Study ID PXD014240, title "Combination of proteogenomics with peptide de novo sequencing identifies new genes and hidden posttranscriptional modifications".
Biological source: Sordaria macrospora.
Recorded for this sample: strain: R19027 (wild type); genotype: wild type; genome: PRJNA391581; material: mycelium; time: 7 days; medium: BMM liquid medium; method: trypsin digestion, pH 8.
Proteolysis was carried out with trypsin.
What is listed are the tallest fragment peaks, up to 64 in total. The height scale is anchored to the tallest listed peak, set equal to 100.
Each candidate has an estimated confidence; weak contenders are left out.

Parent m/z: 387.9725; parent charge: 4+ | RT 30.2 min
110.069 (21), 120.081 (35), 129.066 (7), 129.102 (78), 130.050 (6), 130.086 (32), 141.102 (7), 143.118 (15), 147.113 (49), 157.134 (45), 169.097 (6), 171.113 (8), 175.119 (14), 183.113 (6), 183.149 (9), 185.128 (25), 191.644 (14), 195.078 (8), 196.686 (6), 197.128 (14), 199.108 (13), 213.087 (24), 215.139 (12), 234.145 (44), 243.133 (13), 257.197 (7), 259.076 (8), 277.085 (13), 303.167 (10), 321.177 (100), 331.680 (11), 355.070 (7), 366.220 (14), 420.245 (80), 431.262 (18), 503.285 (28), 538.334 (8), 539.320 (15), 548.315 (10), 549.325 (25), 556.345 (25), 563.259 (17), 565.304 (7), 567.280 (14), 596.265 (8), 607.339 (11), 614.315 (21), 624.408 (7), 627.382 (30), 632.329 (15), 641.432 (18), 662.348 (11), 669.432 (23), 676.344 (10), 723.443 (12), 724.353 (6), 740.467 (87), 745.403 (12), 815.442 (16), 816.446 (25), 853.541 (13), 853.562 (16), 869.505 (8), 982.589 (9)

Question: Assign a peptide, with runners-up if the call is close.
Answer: KKGLEIALEM[Oxidation]VSSK
Confidence in the match: 0.99

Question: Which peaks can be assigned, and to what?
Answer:
b2++ 129.10
y1-NH3 130.09
int GL-CO 143.12
y1 147.11
int IA-CO 157.13
int GL 171.11
int IA 185.13
int LE-CO 215.14
y2 234.15
int LE 243.13
b2 257.20
int EM[Oxidation]-H2O 259.08
int EM[Oxidation] 277.09
y3-H2O 303.17
y3 321.18
y4 420.25
y5-CH4SO 503.29
b5-H2O 538.33
b5-NH3 539.32
b5 556.35
y5 567.28
y6-CH4SO 632.33
a6 641.43
b6 669.43
b7-NH3 723.44
b7 740.47
y8-CH4SO 816.45
b9 982.59

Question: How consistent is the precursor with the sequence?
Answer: Error in ppm: +1.0 (calculated m/z 387.9721).

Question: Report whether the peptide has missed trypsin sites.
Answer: 2 missed: after K1 and K2.

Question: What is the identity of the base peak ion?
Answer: m/z 321.177 represents y3, namely the last 3 residues (SSK), charge 1+.

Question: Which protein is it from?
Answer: Coatomer subunit beta (SMACR_07343, A0A8S8ZH61), residues 335 to 348.